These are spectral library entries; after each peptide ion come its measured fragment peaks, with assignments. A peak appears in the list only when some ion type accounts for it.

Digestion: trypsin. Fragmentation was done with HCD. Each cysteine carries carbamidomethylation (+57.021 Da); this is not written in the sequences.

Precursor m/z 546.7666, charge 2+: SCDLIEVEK
129.103 100 y(1)-H2O
130.087 27 y(1)-NH3
147.114 64 y(1)
248.070 58 b(2)
276.156 27 y(2)
363.100 30 b(3)
375.225 56 y(3)
504.265 46 y(4)
617.350 60 y(5)
845.471 58 y(7)
ID confidence: confident

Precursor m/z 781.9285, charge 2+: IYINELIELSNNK
200.140 38 IN-CO internal
201.123 24 LS internal
228.134 27 IN internal
249.160 100 a(2)
277.155 68 b(2)
357.179 33 INE internal
575.313 30 y(5)
633.330 27 b(5)
704.362 39 y(6)
817.438 37 y(7)
930.515 22 y(8)
1059.570 30 y(9)
1173.599 46 y(10)
ID confidence: confident